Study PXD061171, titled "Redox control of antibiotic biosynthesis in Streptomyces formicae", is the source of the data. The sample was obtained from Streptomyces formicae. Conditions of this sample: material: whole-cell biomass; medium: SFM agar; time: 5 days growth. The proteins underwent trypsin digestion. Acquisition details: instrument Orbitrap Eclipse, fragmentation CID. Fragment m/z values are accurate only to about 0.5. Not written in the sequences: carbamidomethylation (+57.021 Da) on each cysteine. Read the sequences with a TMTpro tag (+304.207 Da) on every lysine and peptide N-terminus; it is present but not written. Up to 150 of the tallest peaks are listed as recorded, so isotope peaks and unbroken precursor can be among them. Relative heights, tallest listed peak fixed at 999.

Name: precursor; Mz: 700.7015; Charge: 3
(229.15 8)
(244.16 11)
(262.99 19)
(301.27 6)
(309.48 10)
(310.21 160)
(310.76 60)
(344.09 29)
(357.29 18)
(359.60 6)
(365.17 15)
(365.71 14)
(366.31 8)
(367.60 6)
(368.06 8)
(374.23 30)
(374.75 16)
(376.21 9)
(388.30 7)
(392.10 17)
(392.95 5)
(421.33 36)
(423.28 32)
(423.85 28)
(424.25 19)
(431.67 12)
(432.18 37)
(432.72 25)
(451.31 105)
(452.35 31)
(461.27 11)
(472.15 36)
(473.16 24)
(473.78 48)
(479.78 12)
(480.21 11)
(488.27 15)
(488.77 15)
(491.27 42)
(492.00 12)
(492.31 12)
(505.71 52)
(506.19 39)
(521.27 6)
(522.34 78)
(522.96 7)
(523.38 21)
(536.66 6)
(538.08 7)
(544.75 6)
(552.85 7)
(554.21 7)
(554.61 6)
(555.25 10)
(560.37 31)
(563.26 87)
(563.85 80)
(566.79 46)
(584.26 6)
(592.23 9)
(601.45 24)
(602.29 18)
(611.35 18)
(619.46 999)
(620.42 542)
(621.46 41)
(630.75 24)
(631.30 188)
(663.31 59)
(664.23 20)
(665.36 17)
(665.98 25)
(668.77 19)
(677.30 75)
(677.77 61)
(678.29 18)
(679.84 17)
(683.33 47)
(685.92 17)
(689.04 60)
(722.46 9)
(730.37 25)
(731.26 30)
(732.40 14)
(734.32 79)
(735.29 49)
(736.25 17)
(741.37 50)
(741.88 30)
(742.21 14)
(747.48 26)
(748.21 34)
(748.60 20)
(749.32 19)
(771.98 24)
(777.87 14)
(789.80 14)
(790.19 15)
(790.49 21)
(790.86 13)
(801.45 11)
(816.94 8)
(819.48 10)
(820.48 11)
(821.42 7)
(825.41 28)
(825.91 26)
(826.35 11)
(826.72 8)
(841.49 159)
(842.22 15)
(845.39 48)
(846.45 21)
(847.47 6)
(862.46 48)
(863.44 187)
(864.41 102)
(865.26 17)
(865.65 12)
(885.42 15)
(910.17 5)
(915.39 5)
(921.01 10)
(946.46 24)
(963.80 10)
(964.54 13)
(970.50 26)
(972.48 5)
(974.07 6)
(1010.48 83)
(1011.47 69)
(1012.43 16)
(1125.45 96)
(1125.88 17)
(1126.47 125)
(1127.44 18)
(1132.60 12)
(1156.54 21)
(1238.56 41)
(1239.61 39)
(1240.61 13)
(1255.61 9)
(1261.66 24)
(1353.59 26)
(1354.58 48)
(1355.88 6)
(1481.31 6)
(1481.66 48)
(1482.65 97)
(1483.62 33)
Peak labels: 451.31 -> y1 +K, 522.34 -> y2 +A, 310.21 -> y3^2 +P, 747.48 -> y4 +Q, 374.23 -> y4^2, 862.46 -> y5 +D, 663.31 -> b3 +DGW, 734.32 -> b4 +A, 863.44 -> b5 +E, 1010.48 -> b6 +F, 505.71 -> b6^2, 1125.45 -> b7 +D, 563.26 -> b7^2, 1238.56 -> b8 +L, 1353.59 -> b9 +D, 677.30 -> b9^2, 1481.66 -> b10 +Q, 741.37 -> b10^2, 825.41 -> b12^2 +PA, 601.45 -> y3-H2O, 619.46 -> y3 or y8^2, 452.35 -> y1+i, 664.23 -> b3+i, 864.41 -> b5+i, 1239.61 -> b8+i
Candidate: DGWAEFDLDQPAK
Assignment confidence: high, 99%
Formula: C83[13C]14H144N18[15N]4O29
Matched intensity: 43%
Backbone bonds with an ion: 10 of 12
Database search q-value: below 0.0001
Source protein: Alpha-1,2-mannosidase (KY5_6162c, A0A291QH95)
Taxon: Streptomyces formicae
Order not fixed by the main ion series: D1-W3